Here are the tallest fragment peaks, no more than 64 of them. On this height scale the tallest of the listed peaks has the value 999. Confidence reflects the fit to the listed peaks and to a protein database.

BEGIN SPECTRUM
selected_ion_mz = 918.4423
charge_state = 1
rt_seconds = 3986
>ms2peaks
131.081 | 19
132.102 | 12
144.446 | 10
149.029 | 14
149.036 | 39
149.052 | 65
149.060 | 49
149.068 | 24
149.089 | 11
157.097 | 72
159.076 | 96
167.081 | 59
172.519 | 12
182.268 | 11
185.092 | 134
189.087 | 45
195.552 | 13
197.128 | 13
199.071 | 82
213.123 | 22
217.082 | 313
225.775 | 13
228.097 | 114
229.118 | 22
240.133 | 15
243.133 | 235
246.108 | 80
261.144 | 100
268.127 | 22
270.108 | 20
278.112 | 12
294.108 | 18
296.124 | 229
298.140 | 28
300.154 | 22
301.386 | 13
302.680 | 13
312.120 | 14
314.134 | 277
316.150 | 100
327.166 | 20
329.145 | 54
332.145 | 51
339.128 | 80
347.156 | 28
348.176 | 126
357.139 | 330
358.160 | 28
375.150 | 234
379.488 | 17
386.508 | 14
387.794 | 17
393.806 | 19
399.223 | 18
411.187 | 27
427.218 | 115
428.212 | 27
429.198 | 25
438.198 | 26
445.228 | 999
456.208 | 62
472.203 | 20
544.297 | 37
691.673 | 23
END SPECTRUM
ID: SASEVPSEL
Conf.: almost certain, 99%
Alternatives: none
PTMs: none
Calculated monoisotopic mass: 917.4342 Da
Intensity explained: 79%
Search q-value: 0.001
Source protein: Small integral membrane protein 26 (SMIM26, A0A096LP01)
Protein's organism: Homo sapiens
Precursor neutral mass: 917.435 Da
Order not shown by the fragments: S1-A2
Fragment annotation:
- 131.081: a2
- 132.102: y1
- 157.097: int(PS-CO)
- 159.076: b2
- 167.081: int(PS-H2O)
- 185.092: int(PS)
- 189.087: int(SE-CO)
- 197.128: int(VP)
- 199.071: int(SE-H2O)
- 217.082: int(SE)
- 229.118: int(EV)
- 243.133: y2-H2O
- 246.108: b3
- 261.144: y2
- 296.124: int(PSE-H2O)
- 298.140: int(SEV-H2O)
- 314.134: int(PSE)
- 316.150: int(SEV)
- 347.156: a4
- 348.176: y3
- 357.139: b4-H2O
- 375.150: b4
- 427.218: y4-H2O
- 445.228: y4
- 456.208: b5-H2O
- 544.297: y5

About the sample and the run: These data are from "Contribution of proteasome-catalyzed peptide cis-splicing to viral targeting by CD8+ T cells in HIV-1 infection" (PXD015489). The sample derives from Homo sapiens. The study asks whether proteasome-catalyzed peptide cis-splicing generates HLA class I-bound HIV-1 epitopes on infected cells. HLA-I peptides were immunoprecipitated from HIV-1-infected and uninfected human cell lines (C8166 T cells and CD4.221 single HLA allele transfectants) and sequenced de novo by LC-MS/MS to find spliced viral peptides. Conditions of this sample: strain: CD4.221 HLA-C*03:03 transfectant; material: B cell line cells; treatment: HIV-1 NL4-3 infection; extract: HLA class I-bound peptides (W6/32 immunoprecipitation). The spectra come from peptides that were not subjected to protease digestion. Spectra were acquired on Orbitrap Fusion Lumos.